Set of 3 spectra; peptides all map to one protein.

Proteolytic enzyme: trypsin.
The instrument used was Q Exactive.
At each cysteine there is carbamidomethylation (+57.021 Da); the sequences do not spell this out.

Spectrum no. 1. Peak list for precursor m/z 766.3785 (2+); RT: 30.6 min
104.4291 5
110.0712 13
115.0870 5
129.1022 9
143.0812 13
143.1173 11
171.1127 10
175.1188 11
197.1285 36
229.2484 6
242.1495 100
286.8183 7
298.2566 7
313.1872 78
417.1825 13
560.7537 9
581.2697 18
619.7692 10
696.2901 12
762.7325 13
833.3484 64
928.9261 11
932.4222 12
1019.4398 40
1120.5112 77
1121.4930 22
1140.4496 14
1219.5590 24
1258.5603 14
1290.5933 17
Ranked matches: {"AAVAVTSVHDSSTMR": "confident, 99%"}
Fragment assignments: 175.1188 = y1, 581.2697 = y5, 696.2901 = y6, 833.3484 = y7, 417.1825 = y7^2+, 932.4222 = y8, 1019.4398 = y9, 1120.5112 = y10, 560.7537 = y10^2+, 1219.5590 = y11, 1290.5933 = y12, 143.0812 = b2, 242.1495 = b3, 313.1872 = b4, 115.0870 = a2, 143.1173 = int AV-28, 171.1127 = int AV, 110.0712 = imm(H)

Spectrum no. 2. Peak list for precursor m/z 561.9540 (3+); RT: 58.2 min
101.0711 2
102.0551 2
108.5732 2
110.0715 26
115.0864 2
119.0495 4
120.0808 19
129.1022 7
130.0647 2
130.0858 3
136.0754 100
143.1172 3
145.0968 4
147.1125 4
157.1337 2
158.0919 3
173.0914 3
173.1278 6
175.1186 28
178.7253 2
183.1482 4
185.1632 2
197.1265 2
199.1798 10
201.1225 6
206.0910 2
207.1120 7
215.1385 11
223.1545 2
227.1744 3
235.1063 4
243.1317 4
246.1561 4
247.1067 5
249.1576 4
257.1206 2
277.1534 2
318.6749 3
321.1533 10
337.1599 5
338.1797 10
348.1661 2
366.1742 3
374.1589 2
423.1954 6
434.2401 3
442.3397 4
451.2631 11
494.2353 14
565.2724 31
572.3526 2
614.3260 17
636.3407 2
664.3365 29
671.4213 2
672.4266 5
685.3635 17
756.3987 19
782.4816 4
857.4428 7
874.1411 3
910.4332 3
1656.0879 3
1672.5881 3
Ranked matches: {"DLHGAAVYTAAYLYR": "confident, 99%"}
Fragment assignments: 175.1186 = y1, 338.1797 = y2, 451.2631 = y3, 614.3260 = y4, 685.3635 = y5, 756.3987 = y6, 857.4428 = y7, 366.1742 = b3, 423.1954 = b4, 494.2353 = b5, 565.2724 = b6, 664.3365 = b7, 158.0919 = y1-17, 321.1533 = y2-17, 434.2401 = y3-17, 348.1661 = b3-18, 910.4332 = b9-18, 201.1225 = a2, 636.3407 = a7, 145.0968 = int TA-28, 173.0914 = int TA, 207.1120 = int AY-28, 235.1063 = int AY, 249.1576 = int YL-28, 277.1534 = int YL, 337.1599 = int HGAA, 110.0715 = imm(H), 136.0754 = imm(Y)

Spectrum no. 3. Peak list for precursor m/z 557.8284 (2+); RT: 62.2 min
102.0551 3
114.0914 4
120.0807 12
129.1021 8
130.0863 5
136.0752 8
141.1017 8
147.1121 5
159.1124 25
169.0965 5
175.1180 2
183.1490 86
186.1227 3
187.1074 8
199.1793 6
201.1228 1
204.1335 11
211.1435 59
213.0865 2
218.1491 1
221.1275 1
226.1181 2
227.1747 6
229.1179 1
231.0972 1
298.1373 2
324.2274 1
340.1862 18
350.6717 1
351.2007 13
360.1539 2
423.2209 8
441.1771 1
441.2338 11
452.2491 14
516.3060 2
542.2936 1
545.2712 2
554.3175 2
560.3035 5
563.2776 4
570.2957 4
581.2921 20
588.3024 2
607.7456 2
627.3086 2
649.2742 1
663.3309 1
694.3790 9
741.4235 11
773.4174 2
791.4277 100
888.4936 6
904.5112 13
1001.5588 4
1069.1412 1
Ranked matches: {"LPLPIETFGK": "confident, 99%"}
Fragment assignments: 147.1121 = y1, 204.1335 = y2, 351.2007 = y3, 452.2491 = y4, 581.2921 = y5, 694.3790 = y6, 791.4277 = y7, 904.5112 = y8, 1001.5588 = y9, 211.1435 = b2, 324.2274 = b3, 129.1021 = y1-18, 130.0863 = y1-17, 186.1227 = y2-18, 187.1074 = y2-17, 563.2776 = y5-18, 773.4174 = y7-18, 183.1490 = a2, 213.0865 = int ET-18, 231.0972 = int ET, 340.1862 = int PIE, 441.2338 = int PIET, 588.3024 = int PIETF, 102.0551 = imm(E), 120.0807 = imm(F)

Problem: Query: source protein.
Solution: 4-alpha-glucanotransferase (HMPREF9195_00894, A0AA87NV42, Treponema medium).

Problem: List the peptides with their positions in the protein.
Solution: DLHGAAVYTAAYLYR (429-443), AAVAVTSVHDSSTMR (542-556), LPLPIETFGK (655-664).

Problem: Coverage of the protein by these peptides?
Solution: 40 of 685 residues covered (6%).